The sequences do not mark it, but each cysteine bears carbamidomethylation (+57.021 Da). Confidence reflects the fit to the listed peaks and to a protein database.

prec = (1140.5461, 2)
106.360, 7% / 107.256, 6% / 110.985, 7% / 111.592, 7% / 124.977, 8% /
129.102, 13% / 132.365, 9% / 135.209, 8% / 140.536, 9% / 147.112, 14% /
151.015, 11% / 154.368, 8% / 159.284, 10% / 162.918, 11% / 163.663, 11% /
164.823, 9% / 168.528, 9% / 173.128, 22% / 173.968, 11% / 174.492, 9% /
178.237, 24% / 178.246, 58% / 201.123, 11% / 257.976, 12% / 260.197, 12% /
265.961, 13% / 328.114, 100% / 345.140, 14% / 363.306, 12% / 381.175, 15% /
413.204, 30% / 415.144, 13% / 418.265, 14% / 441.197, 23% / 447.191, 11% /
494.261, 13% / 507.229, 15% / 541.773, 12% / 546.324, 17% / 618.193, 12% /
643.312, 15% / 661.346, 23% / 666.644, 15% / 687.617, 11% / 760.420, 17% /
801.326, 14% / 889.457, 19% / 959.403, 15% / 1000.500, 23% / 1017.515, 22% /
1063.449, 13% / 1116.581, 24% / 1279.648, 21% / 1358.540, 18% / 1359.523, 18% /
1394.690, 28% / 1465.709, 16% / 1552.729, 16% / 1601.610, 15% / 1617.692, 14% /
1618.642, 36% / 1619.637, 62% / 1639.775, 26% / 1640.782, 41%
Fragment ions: nothing assigned
Match: not identified

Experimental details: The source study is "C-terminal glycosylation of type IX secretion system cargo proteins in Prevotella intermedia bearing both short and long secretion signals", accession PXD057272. The sample was sourced from Prevotella intermedia ATCC 25611 = DSM 20706. Conditions of this sample: strain: ATCC 25611; medium: brain-heart infusion and tryptic soy broth with hemin, vitamin K and cysteine; time: 24 h growth. enzyme=trypsin. Acquisition details: instrument Orbitrap Fusion Lumos, fragmentation HCD.